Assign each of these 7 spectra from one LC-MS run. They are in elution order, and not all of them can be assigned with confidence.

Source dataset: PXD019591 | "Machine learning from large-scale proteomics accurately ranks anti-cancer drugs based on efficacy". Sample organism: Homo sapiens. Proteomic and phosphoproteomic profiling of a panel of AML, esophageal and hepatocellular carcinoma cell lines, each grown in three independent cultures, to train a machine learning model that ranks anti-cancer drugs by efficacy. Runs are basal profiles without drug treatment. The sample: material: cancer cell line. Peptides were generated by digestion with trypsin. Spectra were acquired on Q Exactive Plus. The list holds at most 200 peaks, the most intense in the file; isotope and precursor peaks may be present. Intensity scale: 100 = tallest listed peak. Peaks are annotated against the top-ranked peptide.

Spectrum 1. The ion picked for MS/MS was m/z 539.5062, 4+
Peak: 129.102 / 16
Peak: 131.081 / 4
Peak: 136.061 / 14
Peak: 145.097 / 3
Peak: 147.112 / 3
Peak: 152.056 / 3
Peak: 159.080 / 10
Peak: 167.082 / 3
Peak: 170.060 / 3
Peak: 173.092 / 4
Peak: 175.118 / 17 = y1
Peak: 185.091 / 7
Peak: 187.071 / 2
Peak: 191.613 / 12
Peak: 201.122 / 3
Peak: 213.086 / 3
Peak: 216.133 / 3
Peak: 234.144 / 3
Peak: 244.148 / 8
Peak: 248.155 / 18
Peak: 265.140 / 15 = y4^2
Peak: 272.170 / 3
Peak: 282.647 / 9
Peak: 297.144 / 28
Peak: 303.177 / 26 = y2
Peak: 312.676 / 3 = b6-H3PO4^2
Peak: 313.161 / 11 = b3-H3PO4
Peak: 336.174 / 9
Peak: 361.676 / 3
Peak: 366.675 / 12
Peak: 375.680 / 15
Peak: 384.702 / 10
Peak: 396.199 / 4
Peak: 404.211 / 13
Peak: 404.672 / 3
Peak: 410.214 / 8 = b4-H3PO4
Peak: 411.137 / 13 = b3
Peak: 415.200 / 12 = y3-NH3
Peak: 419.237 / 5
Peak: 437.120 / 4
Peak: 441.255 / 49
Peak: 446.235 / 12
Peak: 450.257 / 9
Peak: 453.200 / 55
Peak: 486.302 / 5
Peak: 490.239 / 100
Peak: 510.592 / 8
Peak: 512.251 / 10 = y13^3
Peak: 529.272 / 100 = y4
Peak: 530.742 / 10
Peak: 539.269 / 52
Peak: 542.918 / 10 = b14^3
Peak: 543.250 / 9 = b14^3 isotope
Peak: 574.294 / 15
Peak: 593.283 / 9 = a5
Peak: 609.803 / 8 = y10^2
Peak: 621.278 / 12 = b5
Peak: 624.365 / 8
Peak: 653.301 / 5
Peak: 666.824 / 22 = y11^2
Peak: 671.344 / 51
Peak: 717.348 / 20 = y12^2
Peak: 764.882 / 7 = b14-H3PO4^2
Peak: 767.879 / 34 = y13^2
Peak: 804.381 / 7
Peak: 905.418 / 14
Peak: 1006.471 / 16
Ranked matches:
  SRS[Phospho]PITTNHRPSPDPEQR - leaning
  S[Phospho]RSPITTNHRPSPDPEQR - doubtful
These differ only in where the modification sits.
Protein: Transcription factor ETV6 (ETV6, P41212) | Location: 182-199 | Taxon: Homo sapiens

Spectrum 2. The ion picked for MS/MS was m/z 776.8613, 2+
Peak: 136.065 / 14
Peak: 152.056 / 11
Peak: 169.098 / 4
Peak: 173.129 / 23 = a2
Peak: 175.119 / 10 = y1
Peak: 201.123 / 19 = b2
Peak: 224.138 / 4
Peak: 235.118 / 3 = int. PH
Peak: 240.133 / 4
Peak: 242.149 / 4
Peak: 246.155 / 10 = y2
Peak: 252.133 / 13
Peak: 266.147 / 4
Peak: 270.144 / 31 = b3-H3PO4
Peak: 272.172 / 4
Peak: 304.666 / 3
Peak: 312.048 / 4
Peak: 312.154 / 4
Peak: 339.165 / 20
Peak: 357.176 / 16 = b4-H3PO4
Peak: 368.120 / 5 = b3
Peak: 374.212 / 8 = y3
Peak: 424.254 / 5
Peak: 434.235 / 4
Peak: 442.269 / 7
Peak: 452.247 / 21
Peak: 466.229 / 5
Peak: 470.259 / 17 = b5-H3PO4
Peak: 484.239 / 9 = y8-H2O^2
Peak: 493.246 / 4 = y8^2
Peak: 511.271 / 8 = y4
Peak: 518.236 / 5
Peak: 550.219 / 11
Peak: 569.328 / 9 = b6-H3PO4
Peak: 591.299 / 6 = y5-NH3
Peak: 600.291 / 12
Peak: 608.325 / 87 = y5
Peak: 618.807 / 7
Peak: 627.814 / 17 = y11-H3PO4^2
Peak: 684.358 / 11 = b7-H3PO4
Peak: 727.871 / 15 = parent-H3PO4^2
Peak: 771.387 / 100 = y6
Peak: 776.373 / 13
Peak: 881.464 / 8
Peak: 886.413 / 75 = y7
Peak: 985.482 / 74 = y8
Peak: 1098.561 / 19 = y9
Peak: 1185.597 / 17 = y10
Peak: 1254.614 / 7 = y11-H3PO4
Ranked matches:
  SLS[Phospho]SLVDYPHQAR - confident
Elemental formula: C64H102N19O24P | Cleavages seen: 11 of 12 | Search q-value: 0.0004 | Protein: Rho GTPase-activating protein 45 (ARHGAP45, Q92619) | Location: 949-961 | Taxon: Homo sapiens | Termini: one end was not made by the enzyme | Order taken from the database: S1-L2

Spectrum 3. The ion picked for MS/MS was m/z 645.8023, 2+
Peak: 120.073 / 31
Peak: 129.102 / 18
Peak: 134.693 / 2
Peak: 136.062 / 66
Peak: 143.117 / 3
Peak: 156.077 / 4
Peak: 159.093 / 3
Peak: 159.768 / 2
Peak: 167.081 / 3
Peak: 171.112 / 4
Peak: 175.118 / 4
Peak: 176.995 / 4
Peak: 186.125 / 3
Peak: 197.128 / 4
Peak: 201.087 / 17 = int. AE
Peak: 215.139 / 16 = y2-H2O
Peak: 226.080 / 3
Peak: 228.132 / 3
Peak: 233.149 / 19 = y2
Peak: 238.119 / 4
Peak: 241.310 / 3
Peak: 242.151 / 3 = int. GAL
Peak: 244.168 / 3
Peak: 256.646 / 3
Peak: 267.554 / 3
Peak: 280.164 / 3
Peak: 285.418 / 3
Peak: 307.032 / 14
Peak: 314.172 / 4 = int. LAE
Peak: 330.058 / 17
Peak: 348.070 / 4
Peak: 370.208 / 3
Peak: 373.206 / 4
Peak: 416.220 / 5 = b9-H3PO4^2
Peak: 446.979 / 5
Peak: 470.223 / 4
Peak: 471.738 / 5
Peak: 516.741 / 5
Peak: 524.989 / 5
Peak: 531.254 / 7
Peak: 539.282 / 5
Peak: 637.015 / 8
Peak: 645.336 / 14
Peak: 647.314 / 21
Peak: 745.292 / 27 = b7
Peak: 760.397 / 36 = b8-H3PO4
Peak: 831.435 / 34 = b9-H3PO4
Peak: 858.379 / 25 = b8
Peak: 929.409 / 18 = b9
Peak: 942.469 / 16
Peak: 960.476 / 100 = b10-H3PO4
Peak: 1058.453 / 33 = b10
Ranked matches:
  KTGS[Phospho]YGALAEIT - leaning
  KT[Phospho]GSYGALAEIT - doubtful
These differ only in where the modification sits.
Protein: Protein phosphatase 1 regulatory subunit 12A (PPP1R12A, O14974) | Location: 442-453 | Taxon: Homo sapiens

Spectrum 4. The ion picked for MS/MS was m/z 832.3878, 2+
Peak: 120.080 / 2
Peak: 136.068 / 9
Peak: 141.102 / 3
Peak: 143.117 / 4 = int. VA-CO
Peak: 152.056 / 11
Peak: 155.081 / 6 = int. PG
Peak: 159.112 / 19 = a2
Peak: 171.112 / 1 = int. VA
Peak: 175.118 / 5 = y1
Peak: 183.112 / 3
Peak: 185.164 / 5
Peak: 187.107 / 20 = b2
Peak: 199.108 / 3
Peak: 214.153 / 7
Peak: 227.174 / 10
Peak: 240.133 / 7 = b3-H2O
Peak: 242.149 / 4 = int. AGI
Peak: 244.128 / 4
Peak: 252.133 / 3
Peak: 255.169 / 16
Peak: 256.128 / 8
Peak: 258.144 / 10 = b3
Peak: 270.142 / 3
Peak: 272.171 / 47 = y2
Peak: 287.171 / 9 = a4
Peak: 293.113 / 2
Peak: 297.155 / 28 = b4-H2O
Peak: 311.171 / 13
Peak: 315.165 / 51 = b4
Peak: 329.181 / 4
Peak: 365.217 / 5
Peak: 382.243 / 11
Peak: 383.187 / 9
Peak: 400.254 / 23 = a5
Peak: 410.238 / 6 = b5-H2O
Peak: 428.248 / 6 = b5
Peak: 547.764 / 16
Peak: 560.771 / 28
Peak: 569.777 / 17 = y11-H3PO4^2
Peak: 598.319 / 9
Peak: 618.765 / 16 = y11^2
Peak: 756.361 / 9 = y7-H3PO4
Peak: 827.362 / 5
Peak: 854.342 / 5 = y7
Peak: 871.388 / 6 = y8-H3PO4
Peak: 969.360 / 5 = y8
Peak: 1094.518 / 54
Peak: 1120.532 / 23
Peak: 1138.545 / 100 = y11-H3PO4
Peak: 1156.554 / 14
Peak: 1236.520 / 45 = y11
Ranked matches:
  SVAGIPGLDEANTS[Phospho]PR - fairly confident
Elemental formula: C66H111N20O28P | Cleavages seen: 8 of 15 | Protein: Dedicator of cytokinesis protein 2 (DOCK2, Q92608) | Location: 1767-1782 | Taxon: Homo sapiens | Termini: one end was not made by the enzyme | Order taken from the database: S1-V2, P6-L8, E10-S14

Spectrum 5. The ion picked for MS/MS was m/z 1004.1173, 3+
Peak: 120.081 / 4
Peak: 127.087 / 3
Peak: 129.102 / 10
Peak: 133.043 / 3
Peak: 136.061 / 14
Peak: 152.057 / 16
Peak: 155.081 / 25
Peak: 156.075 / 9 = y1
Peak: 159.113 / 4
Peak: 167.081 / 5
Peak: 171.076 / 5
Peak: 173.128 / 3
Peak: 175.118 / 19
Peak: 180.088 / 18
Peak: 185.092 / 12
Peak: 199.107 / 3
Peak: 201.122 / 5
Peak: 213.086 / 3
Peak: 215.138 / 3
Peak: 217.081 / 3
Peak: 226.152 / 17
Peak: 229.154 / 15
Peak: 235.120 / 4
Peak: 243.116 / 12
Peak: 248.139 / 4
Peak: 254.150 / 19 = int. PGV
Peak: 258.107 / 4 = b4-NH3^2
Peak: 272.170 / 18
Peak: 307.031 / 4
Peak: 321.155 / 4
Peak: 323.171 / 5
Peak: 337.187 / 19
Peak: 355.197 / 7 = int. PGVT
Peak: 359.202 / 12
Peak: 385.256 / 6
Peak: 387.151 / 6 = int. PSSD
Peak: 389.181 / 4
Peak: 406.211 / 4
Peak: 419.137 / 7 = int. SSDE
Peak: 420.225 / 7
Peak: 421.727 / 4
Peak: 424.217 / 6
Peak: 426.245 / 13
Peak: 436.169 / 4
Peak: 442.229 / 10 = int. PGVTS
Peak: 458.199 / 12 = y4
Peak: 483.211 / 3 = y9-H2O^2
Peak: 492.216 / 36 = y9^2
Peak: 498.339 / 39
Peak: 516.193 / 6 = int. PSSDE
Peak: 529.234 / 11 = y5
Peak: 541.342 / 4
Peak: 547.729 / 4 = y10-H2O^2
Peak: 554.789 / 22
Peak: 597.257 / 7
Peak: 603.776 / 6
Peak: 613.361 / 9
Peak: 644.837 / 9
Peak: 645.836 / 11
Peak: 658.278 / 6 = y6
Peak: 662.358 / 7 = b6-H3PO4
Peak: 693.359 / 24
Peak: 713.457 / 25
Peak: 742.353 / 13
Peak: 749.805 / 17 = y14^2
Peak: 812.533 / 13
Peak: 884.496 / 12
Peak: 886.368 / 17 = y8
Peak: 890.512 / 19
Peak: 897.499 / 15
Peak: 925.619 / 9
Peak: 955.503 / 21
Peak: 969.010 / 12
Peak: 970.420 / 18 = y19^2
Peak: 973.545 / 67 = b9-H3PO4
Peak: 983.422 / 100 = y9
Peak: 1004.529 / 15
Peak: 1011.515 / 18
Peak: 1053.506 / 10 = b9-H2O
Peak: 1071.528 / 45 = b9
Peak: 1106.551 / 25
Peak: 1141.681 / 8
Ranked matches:
  T[Phospho]PPRDLPTIPGVTSPSSDEPPMEASQSH - fairly confident
Elemental formula: C124H197N34O49PS | Cleavages seen: 8 of 27 | Protein: Eukaryotic translation initiation factor 4E-binding protein 1 (EIF4EBP1, Q13541) | Location: 70-97 | Taxon: Homo sapiens | Termini: one end was not made by the enzyme | Order taken from the database: T1-I9, P10-S14, P15-E19, P21-M22, S25-S27

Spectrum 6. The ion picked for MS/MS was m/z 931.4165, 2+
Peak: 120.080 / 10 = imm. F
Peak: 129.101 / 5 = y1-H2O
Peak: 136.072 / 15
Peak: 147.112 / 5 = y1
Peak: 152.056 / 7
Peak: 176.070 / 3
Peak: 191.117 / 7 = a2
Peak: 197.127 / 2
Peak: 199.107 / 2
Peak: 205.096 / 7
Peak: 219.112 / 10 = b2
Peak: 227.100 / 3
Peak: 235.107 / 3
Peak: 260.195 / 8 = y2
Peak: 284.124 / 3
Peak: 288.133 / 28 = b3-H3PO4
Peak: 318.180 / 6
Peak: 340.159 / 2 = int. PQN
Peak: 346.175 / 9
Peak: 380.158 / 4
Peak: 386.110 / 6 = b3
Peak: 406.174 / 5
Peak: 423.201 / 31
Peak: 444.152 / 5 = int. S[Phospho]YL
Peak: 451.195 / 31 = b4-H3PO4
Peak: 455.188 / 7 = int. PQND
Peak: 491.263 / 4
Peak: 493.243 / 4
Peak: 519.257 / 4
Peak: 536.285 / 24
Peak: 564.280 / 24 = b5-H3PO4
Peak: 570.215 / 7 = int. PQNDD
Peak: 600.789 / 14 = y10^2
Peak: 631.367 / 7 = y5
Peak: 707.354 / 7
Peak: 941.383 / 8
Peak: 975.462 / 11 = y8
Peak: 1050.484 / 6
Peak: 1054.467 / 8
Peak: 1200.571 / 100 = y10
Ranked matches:
  AFS[Phospho]YLPQNDDELELK - confident
Elemental formula: C80H121N18O31P | Cleavages seen: 7 of 14 | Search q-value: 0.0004 | Protein: SH3 domain-containing kinase-binding protein 1 (SH3KBP1, Q96B97) | Location: 106-120 | Taxon: Homo sapiens | Termini: one end was not made by the enzyme | Order taken from the database: A1-F2, Y4-L5, P6-Q7, N8-D10, E11-E13

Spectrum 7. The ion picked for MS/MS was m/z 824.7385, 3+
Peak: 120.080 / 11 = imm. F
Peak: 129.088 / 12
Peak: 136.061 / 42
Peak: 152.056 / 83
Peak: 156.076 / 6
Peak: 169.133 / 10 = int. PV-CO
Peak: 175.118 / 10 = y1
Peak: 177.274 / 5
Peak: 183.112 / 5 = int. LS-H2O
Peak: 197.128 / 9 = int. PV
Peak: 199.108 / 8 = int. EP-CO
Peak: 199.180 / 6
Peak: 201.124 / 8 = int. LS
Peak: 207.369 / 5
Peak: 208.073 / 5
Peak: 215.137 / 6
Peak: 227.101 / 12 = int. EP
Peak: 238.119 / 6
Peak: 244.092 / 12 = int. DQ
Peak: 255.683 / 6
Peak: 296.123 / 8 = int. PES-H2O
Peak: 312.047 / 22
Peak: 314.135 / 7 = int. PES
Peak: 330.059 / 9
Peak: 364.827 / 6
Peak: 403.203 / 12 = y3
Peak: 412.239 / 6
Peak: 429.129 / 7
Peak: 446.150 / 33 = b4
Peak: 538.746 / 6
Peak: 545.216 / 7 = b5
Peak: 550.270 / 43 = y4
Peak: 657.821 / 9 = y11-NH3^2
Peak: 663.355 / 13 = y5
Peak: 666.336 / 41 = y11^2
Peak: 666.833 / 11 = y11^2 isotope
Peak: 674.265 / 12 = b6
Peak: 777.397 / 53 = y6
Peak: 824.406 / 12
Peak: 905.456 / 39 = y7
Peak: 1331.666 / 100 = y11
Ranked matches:
  SDQDVEPVLSAPESLQNLFNNR - fairly confident
Elemental formula: C105H166N30O39 | Cleavages seen: 10 of 21 | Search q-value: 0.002 | Protein: Protein virilizer homolog (VIRMA, Q69YN4) | Location: 1494-1515 | Taxon: Homo sapiens | Termini: one end was not made by the enzyme | Order taken from the database: S1-D4, P7-A11, P12-L15